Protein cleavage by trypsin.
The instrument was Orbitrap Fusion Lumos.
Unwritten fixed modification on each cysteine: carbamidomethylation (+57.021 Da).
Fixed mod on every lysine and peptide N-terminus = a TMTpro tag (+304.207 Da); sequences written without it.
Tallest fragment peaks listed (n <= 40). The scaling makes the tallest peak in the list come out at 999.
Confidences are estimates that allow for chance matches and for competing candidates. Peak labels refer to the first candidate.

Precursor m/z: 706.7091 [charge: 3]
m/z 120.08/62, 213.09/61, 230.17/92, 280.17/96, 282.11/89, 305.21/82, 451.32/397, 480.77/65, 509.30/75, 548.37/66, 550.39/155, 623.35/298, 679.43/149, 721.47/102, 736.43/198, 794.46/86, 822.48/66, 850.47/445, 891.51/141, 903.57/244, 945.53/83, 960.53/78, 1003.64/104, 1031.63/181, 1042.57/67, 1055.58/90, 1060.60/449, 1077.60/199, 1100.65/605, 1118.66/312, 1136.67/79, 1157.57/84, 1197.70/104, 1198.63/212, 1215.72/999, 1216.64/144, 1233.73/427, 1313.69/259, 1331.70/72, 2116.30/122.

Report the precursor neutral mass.
Result 2117.105 Da; calc: (m/z − 1.00728) × 3.

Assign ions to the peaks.
451.32 = y(1) +K | 550.39 = y(2) +V | 679.43 = y(3) +E | 794.46 = y(4) +D | 891.51 = y(5) +P | 509.30 = b(2) +GF | 623.35 = b(3) +N | 736.43 = b(4) +L | 850.47 = b(5) +N | 960.53 = y(6)-H3PO4 | 480.77 = y(6)-H3PO4++ | 822.48 = a(5) | 120.08 = immonium F | 305.21 = intact tag

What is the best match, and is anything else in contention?
#1 GFNLNPLS[Phospho]PDEVK	0.99

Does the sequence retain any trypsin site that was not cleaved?
No.

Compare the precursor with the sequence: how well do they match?
The theoretical value, m/z 706.7091, yields a relative error of 0.0 ppm.

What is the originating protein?
p53 and DNA damage-regulated protein 1 (Pdrg1, P59048), residues 113 to 125.

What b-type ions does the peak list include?
b2, b3, b4 and b5.